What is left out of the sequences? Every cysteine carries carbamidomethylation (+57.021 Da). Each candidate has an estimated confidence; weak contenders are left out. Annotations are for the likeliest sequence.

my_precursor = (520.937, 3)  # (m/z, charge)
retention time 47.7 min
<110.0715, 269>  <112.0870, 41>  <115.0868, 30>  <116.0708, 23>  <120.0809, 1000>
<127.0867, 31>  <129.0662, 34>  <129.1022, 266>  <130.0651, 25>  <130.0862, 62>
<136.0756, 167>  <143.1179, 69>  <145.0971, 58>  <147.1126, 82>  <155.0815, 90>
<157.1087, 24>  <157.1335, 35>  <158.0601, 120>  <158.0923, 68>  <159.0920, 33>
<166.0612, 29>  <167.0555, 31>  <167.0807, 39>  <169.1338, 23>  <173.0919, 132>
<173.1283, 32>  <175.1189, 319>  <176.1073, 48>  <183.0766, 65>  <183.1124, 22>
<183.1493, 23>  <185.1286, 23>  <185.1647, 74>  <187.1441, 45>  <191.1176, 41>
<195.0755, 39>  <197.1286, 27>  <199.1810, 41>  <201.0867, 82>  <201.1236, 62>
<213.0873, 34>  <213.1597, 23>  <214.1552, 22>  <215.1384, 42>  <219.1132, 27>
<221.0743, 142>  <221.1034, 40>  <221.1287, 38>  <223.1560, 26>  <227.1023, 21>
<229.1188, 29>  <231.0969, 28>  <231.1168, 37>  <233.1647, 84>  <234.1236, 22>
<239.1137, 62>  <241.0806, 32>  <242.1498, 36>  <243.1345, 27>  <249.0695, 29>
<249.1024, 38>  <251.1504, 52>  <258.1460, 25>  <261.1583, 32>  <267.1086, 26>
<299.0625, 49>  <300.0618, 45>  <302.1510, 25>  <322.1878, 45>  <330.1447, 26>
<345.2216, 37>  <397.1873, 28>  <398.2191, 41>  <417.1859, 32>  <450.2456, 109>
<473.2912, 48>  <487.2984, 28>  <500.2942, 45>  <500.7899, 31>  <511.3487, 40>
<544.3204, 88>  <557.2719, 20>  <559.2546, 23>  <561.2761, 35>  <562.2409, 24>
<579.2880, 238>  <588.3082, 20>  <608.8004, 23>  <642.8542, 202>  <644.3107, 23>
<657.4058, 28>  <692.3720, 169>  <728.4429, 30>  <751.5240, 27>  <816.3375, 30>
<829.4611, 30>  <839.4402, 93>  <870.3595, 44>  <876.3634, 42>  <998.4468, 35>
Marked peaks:
  175.1189 y1
  642.8542 y11++
  158.0923 y1-NH3
  473.2912 y4
  112.0870 Imm-R-NH3
  345.2216 y3
  213.0873 b2-CH4SO
  728.4429 y6
  157.1087 y1-H2O
  608.8004 b10++
Putative peptide: M[+15.9949]EAEREAVRQGIR (90%)
PTMs: oxidation on M1; Intensity explained: 13%; Cleavages seen: 5 of 12; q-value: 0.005; Source protein: Complexin-1 (CPLX1, O14810); Protein's organism: Homo sapiens; Order not shown by the fragments: M1-E2, A3-A7, V8-R9, G11-I12

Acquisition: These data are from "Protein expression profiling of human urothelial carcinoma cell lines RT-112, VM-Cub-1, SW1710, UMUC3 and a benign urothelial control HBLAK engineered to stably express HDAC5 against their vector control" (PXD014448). Sample source (organism): Homo sapiens. Sample details: strain: RT-112; material: cultured cells; genotype: empty vector control; health: urothelial carcinoma; medium: DMEM GlutaMAX with 10% fetal calf serum. Proteins were proteolysed with trypsin. The mass spectrometer used was Q Exactive, with HCD as the fragmentation method.